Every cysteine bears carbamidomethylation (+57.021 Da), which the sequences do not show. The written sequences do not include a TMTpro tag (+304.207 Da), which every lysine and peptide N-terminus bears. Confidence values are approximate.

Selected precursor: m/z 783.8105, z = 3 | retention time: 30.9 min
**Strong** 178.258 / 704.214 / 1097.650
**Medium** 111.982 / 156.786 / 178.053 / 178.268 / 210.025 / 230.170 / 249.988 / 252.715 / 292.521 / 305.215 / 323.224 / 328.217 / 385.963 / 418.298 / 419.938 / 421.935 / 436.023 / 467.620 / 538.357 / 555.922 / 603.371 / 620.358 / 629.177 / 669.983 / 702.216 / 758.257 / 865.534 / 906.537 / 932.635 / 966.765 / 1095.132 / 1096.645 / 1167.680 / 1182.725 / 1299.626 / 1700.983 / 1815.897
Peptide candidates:
  LSDDKPKDSK 0.90
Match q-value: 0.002
Measured neutral mass: 2348.410 Da
Fragment assignments:
whole tag	305.215
b1	418.298
y2	538.357
b3	620.358
y7^2	865.534
b8^2	906.537
b5	1167.680
y5	1182.725

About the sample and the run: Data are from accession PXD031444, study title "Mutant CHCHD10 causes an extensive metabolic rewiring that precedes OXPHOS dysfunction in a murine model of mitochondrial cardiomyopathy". organism=Mus musculus. Sample conditions: material: heart. Proteolysis was carried out with trypsin. Spectra were recorded on Orbitrap Fusion Lumos using HCD fragmentation.